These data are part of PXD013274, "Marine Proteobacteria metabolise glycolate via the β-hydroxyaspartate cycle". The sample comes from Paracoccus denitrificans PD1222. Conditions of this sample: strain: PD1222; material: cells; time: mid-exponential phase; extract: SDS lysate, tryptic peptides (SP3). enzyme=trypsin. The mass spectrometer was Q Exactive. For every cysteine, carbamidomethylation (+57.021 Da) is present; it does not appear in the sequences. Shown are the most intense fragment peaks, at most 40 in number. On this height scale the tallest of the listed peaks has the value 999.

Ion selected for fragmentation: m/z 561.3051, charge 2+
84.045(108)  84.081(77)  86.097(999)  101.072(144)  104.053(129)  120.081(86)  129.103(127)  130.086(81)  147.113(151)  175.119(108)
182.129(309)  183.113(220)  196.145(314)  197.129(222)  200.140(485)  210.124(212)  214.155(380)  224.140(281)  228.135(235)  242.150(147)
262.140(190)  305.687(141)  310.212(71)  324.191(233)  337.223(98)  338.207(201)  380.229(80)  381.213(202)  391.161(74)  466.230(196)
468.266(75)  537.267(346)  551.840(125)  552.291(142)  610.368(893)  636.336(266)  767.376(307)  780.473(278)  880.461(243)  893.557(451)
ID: QLIMVAGFDK, 99%
Modified residues: none
Monoisotopic mass: 1120.5951 Da
Share of listed intensity explained: 52%
Bond coverage: 7 of 9
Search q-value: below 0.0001
Source protein: Aspartate--tRNA(Asp/Asn) ligase (aspS, A1B431)
Organism: Paracoccus denitrificans
Neutral mass: 1120.596 Da
Assigned peaks: 147.113 is y1, 262.140 is y2, 466.230 is y4, 537.267 is y5, 636.336 is y6, 767.376 is y7, 880.461 is y8, 242.150 is b2, 129.103 is y1-H2O, 130.086 is y1-NH3, 224.140 is b2-H2O, 337.223 is b3-H2O, 338.207 is b3-NH3, 468.266 is b4-H2O, 101.072 is a1, 214.155 is a2, 228.135 is int VAG, 391.161 is int AGFD, 84.045 is imm Q-NH3, 84.081 is imm K-NH3, 86.097 is imm L/I, 104.053 is imm M, 120.081 is imm F